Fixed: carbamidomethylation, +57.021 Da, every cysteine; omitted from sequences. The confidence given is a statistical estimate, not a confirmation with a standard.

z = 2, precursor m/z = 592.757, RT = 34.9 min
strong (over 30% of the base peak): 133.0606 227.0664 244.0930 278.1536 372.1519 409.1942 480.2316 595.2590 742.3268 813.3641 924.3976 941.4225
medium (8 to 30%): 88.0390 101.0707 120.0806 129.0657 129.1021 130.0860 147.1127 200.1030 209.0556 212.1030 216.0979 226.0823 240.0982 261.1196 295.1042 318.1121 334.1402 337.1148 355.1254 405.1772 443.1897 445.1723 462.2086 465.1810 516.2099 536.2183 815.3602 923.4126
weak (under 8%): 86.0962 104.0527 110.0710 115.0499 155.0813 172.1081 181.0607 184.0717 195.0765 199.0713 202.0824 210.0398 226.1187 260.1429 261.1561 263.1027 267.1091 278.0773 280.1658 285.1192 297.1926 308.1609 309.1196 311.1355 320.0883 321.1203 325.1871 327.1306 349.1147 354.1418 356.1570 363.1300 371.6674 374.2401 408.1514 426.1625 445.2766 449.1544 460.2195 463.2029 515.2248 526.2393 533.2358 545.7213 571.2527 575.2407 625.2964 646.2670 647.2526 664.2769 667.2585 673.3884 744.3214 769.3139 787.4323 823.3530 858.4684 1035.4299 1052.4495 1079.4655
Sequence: DQQAFDAMMK
Match confidence: almost certain, 99%
Next best: none
Chemical formula: C49H77N13O17S2; Theoretical neutral mass: 1183.5002 Da; Cleavages seen: 8 of 9; Observed mass: 1183.499 Da; Residues whose order the peaks leave open: D1-Q2
Peak labels: y_1 = 147.1127, y_2 = 278.1536, y_3 = 409.1942, y_4 = 480.2316, y_5 = 595.2590, y_6 = 742.3268, y_6++ = 371.6674, y_7 = 813.3641, y_8 = 941.4225, b_2 = 244.0930, b_3 = 372.1519, b_4 = 443.1897, y_1-H2O = 129.1021, y_1-NH3 = 130.0860, y_2-H2O = 260.1429, y_4-NH3 = 463.2029, y_8-H2O = 923.4126, y_8-NH3 = 924.3976, y_8-H2O++ = 462.2086, y_9-NH3 = 1052.4495, y_9-H2O++ = 526.2393, b_2-H2O = 226.0823, b_2-NH3 = 227.0664, b_3-H2O = 354.1418, b_3-NH3 = 355.1254, b_4-NH3 = 426.1625, a_1 = 88.0390, a_2 = 216.0979, int(QA-CO) = 172.1081, int(QA) = 200.1030, int(FD) = 263.1027, int(DAM) = 318.1121, int(AFD) = 334.1402, int(AFDA) = 405.1772, int(DAMM) = 449.1544, int(FDAM) = 465.1810, immonium Q = 101.0707, immonium M = 104.0527, immonium F = 120.0806

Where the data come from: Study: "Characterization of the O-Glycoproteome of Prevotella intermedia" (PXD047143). The origin of the sample is Prevotella intermedia ATCC 25611 = DSM 20706. Sample details: strain: ATCC 25611. The enzyme used for digestion was trypsin. These spectra were measured on Orbitrap Fusion Lumos.